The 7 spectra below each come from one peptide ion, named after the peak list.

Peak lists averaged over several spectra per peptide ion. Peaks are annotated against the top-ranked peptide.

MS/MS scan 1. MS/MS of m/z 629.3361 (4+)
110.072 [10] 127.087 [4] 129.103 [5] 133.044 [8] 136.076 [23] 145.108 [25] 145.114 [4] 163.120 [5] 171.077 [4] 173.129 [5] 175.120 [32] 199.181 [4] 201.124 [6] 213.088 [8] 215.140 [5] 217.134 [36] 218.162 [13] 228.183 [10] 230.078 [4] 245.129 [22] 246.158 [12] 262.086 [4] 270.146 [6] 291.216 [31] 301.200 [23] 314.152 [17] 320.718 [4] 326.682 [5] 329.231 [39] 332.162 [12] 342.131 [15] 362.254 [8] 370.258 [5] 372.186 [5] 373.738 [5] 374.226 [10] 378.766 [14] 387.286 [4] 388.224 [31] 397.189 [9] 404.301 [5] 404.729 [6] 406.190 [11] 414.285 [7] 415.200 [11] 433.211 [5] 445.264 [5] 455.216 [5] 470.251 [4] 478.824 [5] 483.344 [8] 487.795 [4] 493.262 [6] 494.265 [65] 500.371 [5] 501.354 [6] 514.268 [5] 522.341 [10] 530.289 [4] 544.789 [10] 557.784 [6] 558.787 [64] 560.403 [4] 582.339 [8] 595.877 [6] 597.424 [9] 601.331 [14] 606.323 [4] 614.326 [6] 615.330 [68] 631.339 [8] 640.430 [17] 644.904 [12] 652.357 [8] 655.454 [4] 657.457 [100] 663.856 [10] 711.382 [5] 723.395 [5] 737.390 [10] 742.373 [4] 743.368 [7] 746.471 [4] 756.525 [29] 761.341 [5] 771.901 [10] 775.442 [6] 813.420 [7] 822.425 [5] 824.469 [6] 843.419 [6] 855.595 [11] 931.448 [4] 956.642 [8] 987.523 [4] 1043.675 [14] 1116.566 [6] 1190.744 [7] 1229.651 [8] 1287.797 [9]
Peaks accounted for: immonium H (110.072), immonium C(cam) (133.044), cleaved tag (145.108), y1 (175.120), b5^2 (372.186), y5^2 (373.738), b3 (470.251), y7^2 (487.795), y3 (560.403), b5 (743.368), y5 (746.471)
Suggested sequence: [iTRAQ4plex]-HSTIC[Carbamidomethyl]IILNDNDLDEGK[iTRAQ4plex]IR [fairly high]
Bonds covered: 6 of 18
Stretches of unproven order: H1-T3, I4-C5, I6-D12, L13-D14, E15-G16, K17-I18

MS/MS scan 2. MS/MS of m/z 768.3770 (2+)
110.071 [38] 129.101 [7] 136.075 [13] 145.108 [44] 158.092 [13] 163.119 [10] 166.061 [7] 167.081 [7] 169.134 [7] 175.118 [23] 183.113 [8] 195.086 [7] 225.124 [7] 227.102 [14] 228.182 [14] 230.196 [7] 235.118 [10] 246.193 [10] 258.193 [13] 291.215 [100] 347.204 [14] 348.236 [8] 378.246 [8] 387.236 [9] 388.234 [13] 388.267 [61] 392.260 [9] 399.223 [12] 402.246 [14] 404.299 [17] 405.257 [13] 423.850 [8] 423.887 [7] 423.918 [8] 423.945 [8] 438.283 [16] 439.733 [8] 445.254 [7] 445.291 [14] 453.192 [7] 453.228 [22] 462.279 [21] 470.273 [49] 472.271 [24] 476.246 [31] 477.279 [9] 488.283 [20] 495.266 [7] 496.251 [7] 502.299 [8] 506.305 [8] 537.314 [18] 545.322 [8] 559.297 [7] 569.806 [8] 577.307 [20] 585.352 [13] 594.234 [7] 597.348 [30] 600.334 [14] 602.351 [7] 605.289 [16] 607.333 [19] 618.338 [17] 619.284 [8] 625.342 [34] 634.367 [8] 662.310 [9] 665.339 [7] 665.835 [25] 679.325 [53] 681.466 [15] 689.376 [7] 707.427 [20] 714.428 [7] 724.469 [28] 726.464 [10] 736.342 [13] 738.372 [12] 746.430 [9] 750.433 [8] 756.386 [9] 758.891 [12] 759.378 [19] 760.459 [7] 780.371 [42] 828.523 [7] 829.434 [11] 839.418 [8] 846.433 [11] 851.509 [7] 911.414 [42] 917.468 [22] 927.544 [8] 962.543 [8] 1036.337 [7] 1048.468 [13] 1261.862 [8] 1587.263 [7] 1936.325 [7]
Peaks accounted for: immonium H (110.071), cleaved tag (145.108), y1-NH3 (158.092), y1 (175.118), a1 (230.196), b1 (258.193), b2 (387.236), y3 (453.228), b3-H2O (470.273), b3 (488.283), a4 (597.348), b4-H2O (607.333), b4 (625.342), y5 (679.325), b5-H2O (738.372), b5 (756.386), parent-H2O^2 (759.378), y6 (780.371), b6-H2O (839.418), y7 (911.414), y8 (1048.468)
Suggested sequence: [iTRAQ4plex]-LETHMTPEMFR [high]
Bonds covered: 8 of 10
Stretches of unproven order: P7-E8, M9-F10

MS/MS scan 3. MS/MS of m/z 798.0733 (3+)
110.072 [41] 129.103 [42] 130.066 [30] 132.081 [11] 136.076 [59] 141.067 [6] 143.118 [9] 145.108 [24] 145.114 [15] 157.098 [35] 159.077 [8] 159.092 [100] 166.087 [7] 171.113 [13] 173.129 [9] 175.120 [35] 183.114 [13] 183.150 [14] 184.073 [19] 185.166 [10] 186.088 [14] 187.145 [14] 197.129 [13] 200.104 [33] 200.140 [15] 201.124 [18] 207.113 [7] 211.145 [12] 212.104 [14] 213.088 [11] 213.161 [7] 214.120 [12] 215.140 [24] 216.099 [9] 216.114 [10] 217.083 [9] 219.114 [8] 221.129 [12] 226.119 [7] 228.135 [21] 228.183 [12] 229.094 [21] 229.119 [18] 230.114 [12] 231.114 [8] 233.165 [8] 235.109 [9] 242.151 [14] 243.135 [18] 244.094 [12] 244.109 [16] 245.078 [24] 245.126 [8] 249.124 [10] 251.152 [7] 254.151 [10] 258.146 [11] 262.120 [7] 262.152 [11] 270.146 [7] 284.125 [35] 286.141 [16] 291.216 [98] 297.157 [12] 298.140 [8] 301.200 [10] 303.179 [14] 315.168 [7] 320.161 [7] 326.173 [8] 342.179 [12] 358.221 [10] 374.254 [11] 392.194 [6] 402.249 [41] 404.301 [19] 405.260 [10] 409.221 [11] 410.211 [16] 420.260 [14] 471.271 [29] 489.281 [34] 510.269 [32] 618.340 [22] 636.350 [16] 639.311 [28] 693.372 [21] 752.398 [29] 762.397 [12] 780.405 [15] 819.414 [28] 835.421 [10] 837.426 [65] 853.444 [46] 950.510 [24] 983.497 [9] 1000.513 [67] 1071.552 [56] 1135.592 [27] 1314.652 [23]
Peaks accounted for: internal-GL-CO (143.118), cleaved tag (145.108), immonium W (159.092), internal-GL (171.113), internal-TV-CO (173.129), y1 (175.120), internal-TV-H2O (183.114), internal-QG (186.088), internal-TL-CO (187.145), internal-TL-H2O (197.129), internal-TV (201.124), internal-SF-CO (207.113), internal-TL (215.140), internal-GW-CO (216.114), internal-AF (219.114), internal-FT-CO (221.129), internal-FT-H2O (231.114), internal-SF (235.109), internal-LQ (242.151), internal-LE (243.135), internal-GW (244.109), y2-NH3 (245.126), internal-FT (249.124), internal-SGL (258.146), y2 (262.152), b2 (303.179), internal-GSGL (315.168), y5^2 (320.161), a3 (374.254), y3-NH3 (392.194), b3 (402.249), y3 (409.221), b4-H2O (471.271), b4 (489.281), y4 (510.269), b5-H2O (618.340), b5 (636.350), y5 (639.311), b6 (693.372), y6 (752.398), b7-H2O (762.397), b7 (780.405), b8-H2O (819.414), b8 (837.426), y7 (853.444), b9 (950.510), y8 (1000.513), y9 (1071.552), b11 (1135.592), y11 (1314.652)
Suggested sequence: [iTRAQ4plex]-GTVSFGSGLQGWAFTLETFSR [high]
Bonds covered: 19 of 20
Stretches of unproven order: G1-T2

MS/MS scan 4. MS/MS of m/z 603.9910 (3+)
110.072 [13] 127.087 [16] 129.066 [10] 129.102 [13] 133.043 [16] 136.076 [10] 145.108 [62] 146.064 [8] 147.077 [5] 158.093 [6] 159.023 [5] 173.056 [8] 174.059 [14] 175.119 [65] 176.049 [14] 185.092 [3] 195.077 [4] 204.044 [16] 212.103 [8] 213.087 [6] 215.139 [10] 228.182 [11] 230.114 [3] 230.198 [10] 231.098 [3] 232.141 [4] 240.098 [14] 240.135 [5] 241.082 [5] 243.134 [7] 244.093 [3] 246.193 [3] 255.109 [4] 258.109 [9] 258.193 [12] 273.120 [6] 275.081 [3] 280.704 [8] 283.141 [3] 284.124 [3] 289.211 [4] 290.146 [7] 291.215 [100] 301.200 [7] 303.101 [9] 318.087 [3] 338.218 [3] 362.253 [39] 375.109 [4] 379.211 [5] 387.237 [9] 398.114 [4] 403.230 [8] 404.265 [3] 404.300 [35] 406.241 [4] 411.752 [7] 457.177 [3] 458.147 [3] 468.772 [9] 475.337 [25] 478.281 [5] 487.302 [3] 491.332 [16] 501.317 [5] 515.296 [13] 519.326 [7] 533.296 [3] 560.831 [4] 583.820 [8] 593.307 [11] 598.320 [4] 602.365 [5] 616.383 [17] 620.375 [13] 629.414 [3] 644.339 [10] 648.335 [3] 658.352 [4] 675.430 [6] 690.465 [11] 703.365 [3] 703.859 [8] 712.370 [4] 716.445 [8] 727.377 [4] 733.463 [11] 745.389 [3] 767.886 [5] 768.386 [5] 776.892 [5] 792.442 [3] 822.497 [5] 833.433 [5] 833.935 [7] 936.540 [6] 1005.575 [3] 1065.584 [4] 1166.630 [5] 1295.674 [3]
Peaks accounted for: cleaved tag (145.108), y1-NH3 (158.093), y1 (175.119), a1 (230.198), b1 (258.193), y2-NH3 (273.120), y2 (290.146), y4^2 (338.218), b2 (387.237), y3 (403.230), y5^2 (411.752), y6^2 (468.772), a3 (487.302), internal-K[iTRAQ4plex]ID (501.317), b3 (515.296), y7^2 (533.296), y8^2 (583.820), parent-NH3^3 (598.320), b4 (644.339), y9^2 (648.335), y4 (675.430), y10-H2O^2 (703.365), y10-NH3^2 (703.859), y10^2 (712.370), b5-H2O (727.377), b5 (745.389), y11-H2O^2 (767.886), y11-NH3^2 (768.386), y11^2 (776.892), y5 (822.497), y6 (936.540), y7 (1065.584), y8 (1166.630), y9 (1295.674)
Suggested sequence: [iTRAQ4plex]-IEQETENFK[iTRAQ4plex]IDR [high]
Bonds covered: 11 of 11
Stretches of unproven order: none

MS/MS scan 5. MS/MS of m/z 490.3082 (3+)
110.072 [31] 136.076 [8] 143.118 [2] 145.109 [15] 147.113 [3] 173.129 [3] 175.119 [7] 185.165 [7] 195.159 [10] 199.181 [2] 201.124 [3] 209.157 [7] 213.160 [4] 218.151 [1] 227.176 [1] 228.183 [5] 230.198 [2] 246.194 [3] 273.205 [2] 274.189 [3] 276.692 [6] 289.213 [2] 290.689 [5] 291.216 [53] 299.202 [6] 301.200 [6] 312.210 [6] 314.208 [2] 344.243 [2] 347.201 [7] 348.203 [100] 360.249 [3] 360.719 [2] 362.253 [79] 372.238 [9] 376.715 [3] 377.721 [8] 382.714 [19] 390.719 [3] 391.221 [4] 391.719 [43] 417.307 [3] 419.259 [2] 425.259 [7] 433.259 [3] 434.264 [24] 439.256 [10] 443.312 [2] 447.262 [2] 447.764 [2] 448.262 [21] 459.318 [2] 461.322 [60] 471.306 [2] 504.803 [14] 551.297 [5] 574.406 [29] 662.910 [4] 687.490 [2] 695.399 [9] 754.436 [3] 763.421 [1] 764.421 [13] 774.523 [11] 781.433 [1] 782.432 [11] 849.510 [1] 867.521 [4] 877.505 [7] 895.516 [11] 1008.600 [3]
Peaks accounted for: immonium Y (136.076), cleaved tag (145.109), internal-SI-CO (173.129), internal-IV-CO (185.165), internal-II-CO (199.181), internal-SI (201.124), b1^2 (209.157), internal-IV (213.160), internal-II (227.176), y1-H2O (273.205), y1-NH3 (274.189), b2^2 (290.689), y1 (291.216), internal-SII (314.208), y2-H2O (344.243), b3^2 (348.203), y2 (362.253), b4-H2O^2 (382.714), b4^2 (391.719), b1 (417.307), b5-H2O^2 (439.256), y3-H2O (443.312), b5^2 (448.262), y3 (461.322), b6^2 (504.803), y4 (574.406), y5 (687.490), b3 (695.399), a4 (754.436), b4-H2O (764.421), y6 (774.523), b4 (782.432), a5 (867.521), b5-H2O (877.505), b5 (895.516), b6 (1008.600)
Suggested sequence: [iTRAQ4plex]-K[iTRAQ4plex]YDSIIVAK[iTRAQ4plex] [high]
Bonds covered: 8 of 8
Stretches of unproven order: none

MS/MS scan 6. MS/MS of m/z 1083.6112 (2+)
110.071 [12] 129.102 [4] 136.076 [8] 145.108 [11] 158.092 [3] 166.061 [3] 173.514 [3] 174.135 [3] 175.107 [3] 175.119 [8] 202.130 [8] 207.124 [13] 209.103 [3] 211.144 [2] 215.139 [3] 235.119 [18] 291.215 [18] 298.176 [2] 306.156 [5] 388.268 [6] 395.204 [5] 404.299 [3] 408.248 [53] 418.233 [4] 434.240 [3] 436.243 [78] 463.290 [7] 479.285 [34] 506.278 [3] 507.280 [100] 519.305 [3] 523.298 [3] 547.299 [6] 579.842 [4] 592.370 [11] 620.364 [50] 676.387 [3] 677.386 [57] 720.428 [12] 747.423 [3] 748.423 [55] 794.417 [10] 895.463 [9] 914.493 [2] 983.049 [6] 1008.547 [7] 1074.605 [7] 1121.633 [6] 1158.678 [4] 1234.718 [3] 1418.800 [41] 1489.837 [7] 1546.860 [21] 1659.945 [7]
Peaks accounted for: immonium H (110.071), immonium Y (136.076), cleaved tag (145.108), y1-NH3 (158.092), a1 (174.135), y1 (175.119), b1 (202.130), internal-PH-CO (207.124), internal-HA (209.103), internal-LT (215.139), internal-PH (235.119), internal-PSL (298.176), internal-PHA (306.156), y3 (395.204), a3 (408.248), b3-H2O (418.233), b3 (436.243), a4 (479.285), b4 (507.280), b10^2 (523.298), internal-PHALGA (547.299), b11^2 (579.842), a5 (592.370), b5 (620.364), b6 (677.386), a7 (720.428), b7 (748.423), y7 (794.417), y8 (895.463), b9-H2O (914.493), y19^2 (983.049), y9 (1008.547), parent-H2O^2 (1074.605), y10 (1121.633), b11 (1158.678), y11 (1234.718), y13 (1418.800), y14 (1489.837), y15 (1546.860), y16 (1659.945)
Suggested sequence: [iTRAQ4plex]-GPHALGAPSLLLTGTQLYGR [high]
Bonds covered: 13 of 19
Stretches of unproven order: P2-H3, P8-S9, G14-L17, Y18-G19

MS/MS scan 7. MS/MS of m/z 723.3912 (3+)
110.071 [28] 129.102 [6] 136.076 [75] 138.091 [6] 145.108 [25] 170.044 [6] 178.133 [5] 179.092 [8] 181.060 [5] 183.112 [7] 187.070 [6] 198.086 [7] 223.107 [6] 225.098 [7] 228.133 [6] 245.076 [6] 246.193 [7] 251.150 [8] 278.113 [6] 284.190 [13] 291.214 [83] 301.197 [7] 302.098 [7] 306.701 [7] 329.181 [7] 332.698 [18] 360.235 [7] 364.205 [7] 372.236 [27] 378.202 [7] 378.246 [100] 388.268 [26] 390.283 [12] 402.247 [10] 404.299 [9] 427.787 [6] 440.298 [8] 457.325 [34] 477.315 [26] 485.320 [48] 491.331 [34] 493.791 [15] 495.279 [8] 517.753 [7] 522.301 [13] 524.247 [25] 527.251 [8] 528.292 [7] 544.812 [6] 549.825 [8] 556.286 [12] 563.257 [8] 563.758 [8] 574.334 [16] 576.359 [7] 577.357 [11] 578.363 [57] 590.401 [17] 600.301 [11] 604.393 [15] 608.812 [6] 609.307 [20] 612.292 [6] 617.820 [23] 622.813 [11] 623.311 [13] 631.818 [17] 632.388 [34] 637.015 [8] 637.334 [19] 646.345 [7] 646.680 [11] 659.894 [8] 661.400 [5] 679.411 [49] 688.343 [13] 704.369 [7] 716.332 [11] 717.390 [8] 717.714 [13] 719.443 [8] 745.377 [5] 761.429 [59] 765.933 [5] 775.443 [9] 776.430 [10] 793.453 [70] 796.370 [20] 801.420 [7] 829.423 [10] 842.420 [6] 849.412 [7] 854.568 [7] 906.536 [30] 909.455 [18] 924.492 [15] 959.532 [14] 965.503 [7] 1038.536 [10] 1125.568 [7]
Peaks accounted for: immonium H (110.071), immonium Y (136.076), cleaved tag (145.108), internal-SH (225.098), internal-NL (228.133), internal-HL (251.150), internal-YN (278.113), y1 (291.214), internal-LNT (329.181), y2-H2O (360.235), b2 (372.236), y2 (378.246), a3 (457.325), b3 (485.320), y3 (491.331), y8^2 (522.301), y4 (578.363), a4 (604.393), b9-H2O^2 (622.813), b9-H2O^2+i (623.311), b9^2 (631.818), b4 (632.388), y5-H2O (661.400), y5 (679.411), y11^2 (704.369), parent-H2O^3 (717.390), parent-NH3^3 (717.714), b11^2 (745.377), b5 (761.429), y6-H2O (775.443), y6-NH3 (776.430), y6 (793.453), y13^2 (842.420), y7 (906.536), b6 (924.492), b7 (1038.536), b8 (1125.568)
Suggested sequence: [iTRAQ4plex]-LNLFEYNSHLNTSISK[iTRAQ4plex] [high]
Bonds covered: 14 of 15
Stretches of unproven order: L1-N2

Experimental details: The biological source of the sample is Plasmodium falciparum. MS/MS fragmentation: HCD.